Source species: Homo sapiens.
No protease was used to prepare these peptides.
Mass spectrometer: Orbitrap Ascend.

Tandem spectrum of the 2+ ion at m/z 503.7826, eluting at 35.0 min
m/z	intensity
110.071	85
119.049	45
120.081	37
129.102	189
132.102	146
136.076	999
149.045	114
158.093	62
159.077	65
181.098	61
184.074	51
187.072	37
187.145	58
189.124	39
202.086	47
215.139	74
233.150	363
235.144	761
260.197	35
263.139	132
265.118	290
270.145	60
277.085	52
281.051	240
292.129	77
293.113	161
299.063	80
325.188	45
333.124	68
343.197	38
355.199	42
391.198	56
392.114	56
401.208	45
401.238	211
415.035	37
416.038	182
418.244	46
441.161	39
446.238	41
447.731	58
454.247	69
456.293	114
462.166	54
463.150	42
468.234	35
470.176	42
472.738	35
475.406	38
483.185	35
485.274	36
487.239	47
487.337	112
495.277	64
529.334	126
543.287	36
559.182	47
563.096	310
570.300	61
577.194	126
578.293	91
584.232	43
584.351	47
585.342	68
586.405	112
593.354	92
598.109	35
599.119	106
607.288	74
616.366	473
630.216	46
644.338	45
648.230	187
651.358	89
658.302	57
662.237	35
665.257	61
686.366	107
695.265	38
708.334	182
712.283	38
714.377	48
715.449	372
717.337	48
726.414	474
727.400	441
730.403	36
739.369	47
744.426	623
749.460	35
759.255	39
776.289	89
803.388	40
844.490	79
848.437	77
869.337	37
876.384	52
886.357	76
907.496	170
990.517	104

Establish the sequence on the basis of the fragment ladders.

The precursor at m/z 503.7826, charge 2+, has a neutral mass of 1005.551 Da.

y series, read from the C-terminus, beginning at water plus a proton (19.018):
y1 132.102: +113.084 = L/I
y2 233.150: +101.048 = T
y4 401.238: +168.088 = a gap, perhaps A + P
y5 529.334: +128.096 = K
y6 616.366: +87.032 = S
y7 744.426: +128.060 = Q
y8 907.496: +163.070 = Y
Difference between MH+ and the last y ion: 99.06 = V

b ladder from the N-terminus, baseline proton = 1.007:
b2 263.139: +262.132 = a gap, perhaps V + Y
b3 391.198: +128.059 = Q

Result: VYQSK<gap 168.088>TL, incomplete where a mass is shown. L = Leu or Ile.

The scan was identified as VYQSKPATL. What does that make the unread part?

PA weighs 168.090, for the gap of 168.088.
Peptide mass: 1005.549 Da (calculated).

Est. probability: 99%
Interpreted peaks:
mz,ion
132.102,y1
136.076,Imm-Y
215.139,y2-H2O
233.150,y2
235.144,a2
263.139,b2
270.145,internal PAT
292.129,internal YQ
391.198,b3
401.238,y4
454.247,y8++
529.334,y5
616.366,y6
726.414,y7-H2O
727.400,y7-NH3
744.426,y7
907.496,y8
Probable second peptide in the scan: YEEVARKL, charge 2, m/z 504.28; its peaks: y2 260.197, b2 293.113, y4 487.337, y5 586.405, y6 715.449, y7 844.490